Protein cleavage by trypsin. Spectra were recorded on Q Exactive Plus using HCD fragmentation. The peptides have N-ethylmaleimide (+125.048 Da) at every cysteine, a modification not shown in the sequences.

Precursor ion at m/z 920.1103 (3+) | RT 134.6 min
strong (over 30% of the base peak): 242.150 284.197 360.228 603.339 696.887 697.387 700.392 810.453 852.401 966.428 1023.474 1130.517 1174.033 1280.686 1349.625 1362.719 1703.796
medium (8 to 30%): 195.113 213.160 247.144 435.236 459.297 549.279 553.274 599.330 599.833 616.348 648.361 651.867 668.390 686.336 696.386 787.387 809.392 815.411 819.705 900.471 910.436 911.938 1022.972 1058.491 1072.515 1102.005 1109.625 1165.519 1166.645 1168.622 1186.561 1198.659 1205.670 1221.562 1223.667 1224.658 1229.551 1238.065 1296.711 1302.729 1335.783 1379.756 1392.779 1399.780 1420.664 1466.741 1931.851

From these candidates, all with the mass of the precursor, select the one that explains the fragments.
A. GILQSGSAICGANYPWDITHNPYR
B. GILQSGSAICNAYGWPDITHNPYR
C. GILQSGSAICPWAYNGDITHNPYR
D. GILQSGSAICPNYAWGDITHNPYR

Option: C; peptide: GILQSGSAICPWAYNGDITHNPYR.

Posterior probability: 0.99
Ion assignments: {"1174.03": "y(20)²⁺", "966.43": "y(15)²⁺", "852.40": "y(14)²⁺", "1130.52": "y(19)²⁺", "1349.63": "y(11)", "1023.47": "y(16)²⁺ M+1", "1703.80": "y(14)", "284.20": "b(3)", "1058.49": "y(17)²⁺", "1022.97": "y(16)²⁺", "1229.55": "y(21)-NH3²⁺", "1186.56": "y(10)", "435.24": "y(3)", "787.39": "y(6)", "1420.66": "y(12)", "1102.01": "y(18)²⁺", "1931.85": "y(15)", "1165.52": "y(20)-NH3²⁺", "549.28": "y(4)", "1238.07": "y(21)²⁺", "1072.52": "y(9)", "900.47": "y(7)", "686.34": "y(5)"}